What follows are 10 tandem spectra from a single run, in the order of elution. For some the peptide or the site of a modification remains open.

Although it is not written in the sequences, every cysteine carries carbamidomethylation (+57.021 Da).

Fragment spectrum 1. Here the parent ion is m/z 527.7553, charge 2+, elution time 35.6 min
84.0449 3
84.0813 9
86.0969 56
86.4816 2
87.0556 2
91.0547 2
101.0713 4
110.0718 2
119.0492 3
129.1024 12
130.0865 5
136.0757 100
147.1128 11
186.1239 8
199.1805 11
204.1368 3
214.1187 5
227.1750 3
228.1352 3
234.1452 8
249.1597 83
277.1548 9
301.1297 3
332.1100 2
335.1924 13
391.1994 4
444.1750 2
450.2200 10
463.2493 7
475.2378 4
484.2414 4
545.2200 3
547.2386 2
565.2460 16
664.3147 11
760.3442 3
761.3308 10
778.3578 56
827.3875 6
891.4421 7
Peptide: YINVDDTSK (very high)
Interpreted peaks: 84.0813 -> imm K-NH3 | 86.0969 -> imm L/I | 87.0556 -> imm N | 129.1024 -> y1-H2O | 130.0865 -> y1-NH3 | 136.0757 -> imm Y | 147.1128 -> y1 | 186.1239 -> NV-CO internal | 214.1187 -> NV internal | 228.1352 -> IN internal | 234.1452 -> y2 | 249.1597 -> a2 | 277.1548 -> b2 | 332.1100 -> DDT internal | 335.1924 -> y3 | 391.1994 -> b3 | 444.1750 -> NVDD internal | 450.2200 -> y4 | 547.2386 -> y5-H2O | 565.2460 -> y5 | 664.3147 -> y6 | 760.3442 -> y7-H2O | 761.3308 -> y7-NH3 | 778.3578 -> y7 | 891.4421 -> y8

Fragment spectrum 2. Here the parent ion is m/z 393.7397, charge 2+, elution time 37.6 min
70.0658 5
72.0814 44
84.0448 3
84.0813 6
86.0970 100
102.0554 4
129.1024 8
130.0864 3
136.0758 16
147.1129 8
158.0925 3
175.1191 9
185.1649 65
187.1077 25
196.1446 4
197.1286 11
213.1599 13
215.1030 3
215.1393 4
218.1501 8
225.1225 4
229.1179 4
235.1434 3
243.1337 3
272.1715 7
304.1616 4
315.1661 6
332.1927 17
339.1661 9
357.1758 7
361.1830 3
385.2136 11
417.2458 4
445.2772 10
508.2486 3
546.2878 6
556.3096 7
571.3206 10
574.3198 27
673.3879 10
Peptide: LVEINAK (very high)
Interpreted peaks: 72.0814 -> imm V | 84.0448 -> imm E-H2O | 84.0813 -> imm K-NH3 | 86.0970 -> imm L/I | 102.0554 -> imm E | 129.1024 -> y1-H2O | 130.0864 -> y1-NH3 | 147.1129 -> y1 | 185.1649 -> a2 | 213.1599 -> b2 | 215.1393 -> EI-CO internal | 218.1501 -> y2 | 225.1225 -> EI-H2O internal | 229.1179 -> VE internal | 243.1337 -> EI internal | 315.1661 -> y3-NH3 | 332.1927 -> y3 | 339.1661 -> EIN-H2O internal | 357.1758 -> EIN internal | 445.2772 -> y4 | 556.3096 -> y5-H2O | 574.3198 -> y5 | 673.3879 -> y6

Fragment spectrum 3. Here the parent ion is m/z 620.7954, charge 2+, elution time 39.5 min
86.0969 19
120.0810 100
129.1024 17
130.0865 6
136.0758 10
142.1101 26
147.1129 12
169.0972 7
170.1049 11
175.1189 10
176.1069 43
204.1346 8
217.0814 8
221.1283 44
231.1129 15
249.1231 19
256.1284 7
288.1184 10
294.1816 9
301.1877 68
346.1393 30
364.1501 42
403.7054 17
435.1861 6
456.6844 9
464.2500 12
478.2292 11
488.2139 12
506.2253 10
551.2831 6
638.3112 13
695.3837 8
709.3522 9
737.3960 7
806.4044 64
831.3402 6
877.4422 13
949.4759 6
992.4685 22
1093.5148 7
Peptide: FTDAPASSYPGK (very high)
Interpreted peaks: 120.0810 -> imm F | 129.1024 -> y1-H2O | 130.0865 -> y1-NH3 | 136.0758 -> imm Y | 147.1129 -> y1 | 169.0972 -> AP internal | 204.1346 -> y2 | 217.0814 -> TD internal | 221.1283 -> a2 | 231.1129 -> b2-H2O | 249.1231 -> b2 | 256.1284 -> PAS internal | 288.1184 -> TDA internal | 301.1877 -> y3 | 346.1393 -> b3-H2O | 364.1501 -> b3 | 403.7054 -> y8^2+ | 435.1861 -> b4 | 464.2500 -> y4 | 506.2253 -> PASSY internal | 551.2831 -> y5 | 638.3112 -> y6 | 709.3522 -> y7 | 806.4044 -> y8 | 877.4422 -> y9 | 992.4685 -> y10 | 1093.5148 -> y11

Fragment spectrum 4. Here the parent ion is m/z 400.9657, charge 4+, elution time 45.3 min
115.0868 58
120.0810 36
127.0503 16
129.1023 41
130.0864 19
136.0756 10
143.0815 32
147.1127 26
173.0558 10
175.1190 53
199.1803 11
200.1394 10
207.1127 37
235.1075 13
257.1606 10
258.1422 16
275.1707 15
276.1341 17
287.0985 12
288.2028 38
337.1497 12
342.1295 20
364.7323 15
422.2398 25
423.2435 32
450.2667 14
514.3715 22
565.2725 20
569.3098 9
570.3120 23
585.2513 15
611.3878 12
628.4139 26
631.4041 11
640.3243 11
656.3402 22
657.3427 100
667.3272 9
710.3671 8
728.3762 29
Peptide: DKPEDVEATKDLIK (low)
Interpreted peaks: 129.1023 -> y1-H2O | 130.0864 -> y1-NH3 | 147.1127 -> y1 | 450.2667 -> y8-H2O^2+ | 585.2513 -> b5

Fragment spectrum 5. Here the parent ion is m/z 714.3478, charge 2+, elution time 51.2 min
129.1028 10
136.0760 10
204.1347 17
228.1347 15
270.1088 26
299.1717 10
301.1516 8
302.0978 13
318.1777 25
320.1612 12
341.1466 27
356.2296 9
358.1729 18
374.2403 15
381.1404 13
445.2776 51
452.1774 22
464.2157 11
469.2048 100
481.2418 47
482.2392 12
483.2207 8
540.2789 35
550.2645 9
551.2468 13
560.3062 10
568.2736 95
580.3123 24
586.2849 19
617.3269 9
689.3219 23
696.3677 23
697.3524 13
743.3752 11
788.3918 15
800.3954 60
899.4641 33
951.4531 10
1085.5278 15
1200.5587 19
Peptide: GGINGEVGYVYNGK via the M+1 peak (high)
Interpreted peaks: 129.1028 -> y1-H2O | 136.0760 -> imm Y | 204.1347 -> y2 | 228.1347 -> b3 | 301.1516 -> y3-NH3 | 318.1777 -> y3 | 320.1612 -> VGY internal | 464.2157 -> y4-NH3 | 481.2418 -> y4 | 580.3123 -> y5 | 743.3752 -> y6 | 800.3954 -> y7 | 899.4641 -> y8 | 1085.5278 -> y10

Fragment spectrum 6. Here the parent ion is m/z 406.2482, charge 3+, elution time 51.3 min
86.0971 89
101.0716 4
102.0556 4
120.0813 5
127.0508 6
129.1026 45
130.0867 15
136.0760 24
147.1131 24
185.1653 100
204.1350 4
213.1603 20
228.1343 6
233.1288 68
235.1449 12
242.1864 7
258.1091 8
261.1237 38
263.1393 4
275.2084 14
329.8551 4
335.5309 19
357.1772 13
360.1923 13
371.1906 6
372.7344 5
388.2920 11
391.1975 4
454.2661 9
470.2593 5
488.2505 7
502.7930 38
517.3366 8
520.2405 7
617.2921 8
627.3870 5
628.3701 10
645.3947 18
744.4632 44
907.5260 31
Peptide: LVPYVQELKK (very high)
Interpreted peaks: 86.0971 -> imm L/I | 101.0716 -> imm Q | 102.0556 -> imm E | 129.1026 -> y1-H2O | 130.0867 -> y1-NH3 | 136.0760 -> imm Y | 147.1131 -> y1 | 185.1653 -> a2 | 213.1603 -> b2 | 228.1343 -> VQ internal | 233.1288 -> PY-CO internal | 235.1449 -> YV-CO internal | 242.1864 -> LK internal | 258.1091 -> QE internal | 261.1237 -> PY internal | 263.1393 -> YV internal | 275.2084 -> y2 | 335.5309 -> y8^3+ | 357.1772 -> VQE internal | 360.1923 -> VPY internal | 371.1906 -> QEL internal | 372.7344 -> y6^2+ | 388.2920 -> y3 | 391.1975 -> YVQ internal | 454.2661 -> y7^2+ | 470.2593 -> VQEL internal | 488.2505 -> PYVQ internal | 502.7930 -> y8^2+ | 517.3366 -> y4 | 520.2405 -> YVQE internal | 617.2921 -> PYVQE internal | 627.3870 -> y5-H2O | 628.3701 -> y5-NH3 | 645.3947 -> y5 | 744.4632 -> y6 | 907.5260 -> y7

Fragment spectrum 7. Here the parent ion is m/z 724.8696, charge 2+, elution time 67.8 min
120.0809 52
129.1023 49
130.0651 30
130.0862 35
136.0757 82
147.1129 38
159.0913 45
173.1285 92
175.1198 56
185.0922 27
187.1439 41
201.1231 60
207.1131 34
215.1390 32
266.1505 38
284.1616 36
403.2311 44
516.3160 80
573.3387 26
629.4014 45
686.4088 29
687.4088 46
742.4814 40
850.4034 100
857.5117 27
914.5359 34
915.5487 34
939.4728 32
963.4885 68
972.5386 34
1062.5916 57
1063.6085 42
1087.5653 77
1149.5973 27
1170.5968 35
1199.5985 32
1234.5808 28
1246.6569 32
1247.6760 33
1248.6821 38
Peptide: ITM[+15.9949]DDDLILLDR (very high)
Interpreted peaks: 175.1198 -> y1 | 187.1439 -> a2 | 215.1390 -> b2 | 403.2311 -> y3 | 516.3160 -> y4 | 629.4014 -> y5 | 742.4814 -> y6 | 857.5117 -> y7 | 972.5386 -> y8 | 1087.5653 -> y9 | 1170.5968 -> y10-CH4SO

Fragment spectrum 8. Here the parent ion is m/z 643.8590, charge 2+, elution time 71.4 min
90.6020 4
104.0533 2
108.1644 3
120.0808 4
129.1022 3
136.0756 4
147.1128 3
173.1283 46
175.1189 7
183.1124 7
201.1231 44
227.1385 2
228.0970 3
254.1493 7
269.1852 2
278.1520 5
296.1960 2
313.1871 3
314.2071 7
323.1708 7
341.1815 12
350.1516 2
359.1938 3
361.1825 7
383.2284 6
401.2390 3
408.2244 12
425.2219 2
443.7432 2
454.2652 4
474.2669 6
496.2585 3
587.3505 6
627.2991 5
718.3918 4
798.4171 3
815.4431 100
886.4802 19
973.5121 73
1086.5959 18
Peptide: SLISAPMLIGER (very high)
Interpreted peaks: 104.0533 -> imm M | 173.1283 -> a2 | 175.1189 -> y1 | 183.1124 -> b2-H2O | 201.1231 -> b2 | 296.1960 -> b3-H2O | 314.2071 -> b3 | 361.1825 -> y3 | 383.2284 -> b4-H2O | 401.2390 -> b4 | 408.2244 -> y7^2+ | 443.7432 -> y8^2+ | 454.2652 -> b5-H2O | 474.2669 -> y4 | 587.3505 -> y5 | 718.3918 -> y6 | 798.4171 -> y7-NH3 | 815.4431 -> y7 | 886.4802 -> y8 | 973.5121 -> y9 | 1086.5959 -> y10

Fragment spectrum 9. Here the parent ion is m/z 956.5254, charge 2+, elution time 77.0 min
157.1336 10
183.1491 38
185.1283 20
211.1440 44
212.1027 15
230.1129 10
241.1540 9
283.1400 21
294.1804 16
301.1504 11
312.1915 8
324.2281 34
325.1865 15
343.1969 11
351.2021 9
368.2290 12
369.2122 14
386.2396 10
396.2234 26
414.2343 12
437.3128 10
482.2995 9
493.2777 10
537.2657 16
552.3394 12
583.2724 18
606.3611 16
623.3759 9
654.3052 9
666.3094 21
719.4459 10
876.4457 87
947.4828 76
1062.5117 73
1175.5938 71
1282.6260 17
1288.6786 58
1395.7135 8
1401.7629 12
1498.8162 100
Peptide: LAAGTPIIIDAPIEQDFK (very high)
Interpreted peaks: 157.1336 -> a2 | 183.1491 -> PI-CO internal | 185.1283 -> b2 | 211.1440 -> PI internal | 212.1027 -> AGT-H2O internal | 230.1129 -> AGT internal | 294.1804 -> y2 | 301.1504 -> AAGT internal | 312.1915 -> TPI internal | 324.2281 -> PII internal | 369.2122 -> GTPI internal | 386.2396 -> a5 | 396.2234 -> b5-H2O | 414.2343 -> b5 | 437.3128 -> PIII internal | 493.2777 -> b6-H2O | 537.2657 -> y4 | 552.3394 -> PIIID internal | 583.2724 -> PIEQD internal | 606.3611 -> b7-H2O | 623.3759 -> PIIIDA internal | 666.3094 -> y5 | 719.4459 -> b8-H2O | 876.4457 -> y7 | 947.4828 -> y8 | 1062.5117 -> y9 | 1175.5938 -> y10 | 1288.6786 -> y11 | 1401.7629 -> y12 | 1498.8162 -> y13

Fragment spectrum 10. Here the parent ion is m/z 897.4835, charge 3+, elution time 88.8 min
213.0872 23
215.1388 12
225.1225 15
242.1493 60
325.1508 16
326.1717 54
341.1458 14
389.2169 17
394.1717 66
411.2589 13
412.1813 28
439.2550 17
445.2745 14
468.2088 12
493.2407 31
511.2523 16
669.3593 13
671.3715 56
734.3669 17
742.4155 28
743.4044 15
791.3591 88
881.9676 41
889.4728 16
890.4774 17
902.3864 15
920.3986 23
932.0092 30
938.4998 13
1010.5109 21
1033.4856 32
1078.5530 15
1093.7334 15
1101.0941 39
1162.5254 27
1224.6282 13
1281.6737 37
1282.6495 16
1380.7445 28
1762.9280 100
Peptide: IQFTPDLLPADVVGTLIYSQKDEK (high)
Interpreted peaks: 225.1225 -> b2-NH3 | 242.1493 -> b2 | 326.1717 -> PDL internal | 389.2169 -> b3 | 439.2550 -> PDLL internal | 734.3669 -> y6 | 881.9676 -> y16^2+ | 938.4998 -> y17^2+ | 1010.5109 -> y8 | 1101.0941 -> y20^2+ | 1224.6282 -> y10 | 1281.6737 -> y11 | 1380.7445 -> y12 | 1762.9280 -> y16

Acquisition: The material is from Segatella baroniae B14. Protein extraction, SDS-PAGE, in-gel tryptic digest, STAGE tips; nano-LC (C18, 110 min gradient) on Q Exactive HF-X, label-free quantification with MaxQuant. Recorded for this sample: strain: B14; material: cells; medium: M2-B. Cleaved with trypsin. Fragmentation technique: HCD.